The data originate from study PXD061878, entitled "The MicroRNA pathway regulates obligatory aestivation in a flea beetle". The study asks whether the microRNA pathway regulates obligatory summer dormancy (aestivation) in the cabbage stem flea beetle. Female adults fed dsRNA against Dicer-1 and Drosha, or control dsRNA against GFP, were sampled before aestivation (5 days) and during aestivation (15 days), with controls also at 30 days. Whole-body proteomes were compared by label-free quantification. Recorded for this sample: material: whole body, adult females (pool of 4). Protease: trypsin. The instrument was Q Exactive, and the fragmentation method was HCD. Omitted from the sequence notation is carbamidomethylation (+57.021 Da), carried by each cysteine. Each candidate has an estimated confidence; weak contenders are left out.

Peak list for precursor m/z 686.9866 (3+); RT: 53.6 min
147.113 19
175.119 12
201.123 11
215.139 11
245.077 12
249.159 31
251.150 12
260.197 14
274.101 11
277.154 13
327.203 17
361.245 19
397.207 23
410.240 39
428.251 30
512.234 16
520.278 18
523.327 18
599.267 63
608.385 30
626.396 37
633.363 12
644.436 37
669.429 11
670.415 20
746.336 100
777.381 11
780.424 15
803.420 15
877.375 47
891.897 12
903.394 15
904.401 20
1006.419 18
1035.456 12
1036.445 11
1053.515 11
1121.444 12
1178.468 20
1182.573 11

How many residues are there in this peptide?
17 residues long.

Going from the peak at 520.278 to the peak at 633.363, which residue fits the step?
Gap of 113.085 observed, consistent with residue mass 113.084 for leucine or isoleucine (L/I).

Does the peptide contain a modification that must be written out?
No reportable modification.

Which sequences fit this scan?
IYKDIFTGDEMFSDSYK (prob. 99%)

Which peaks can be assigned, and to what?
y1: 147.11
int(DE): 245.08
a2: 249.16
int(TGD): 274.10
b2: 277.15
y3: 397.21
y4: 512.23
b4: 520.28
y5: 599.27
b5: 633.36
y6: 746.34
b6: 780.42
y7: 877.38
y15++: 891.90
y8: 1006.42
b9: 1053.52
y9: 1121.44
y10: 1178.47
b10: 1182.57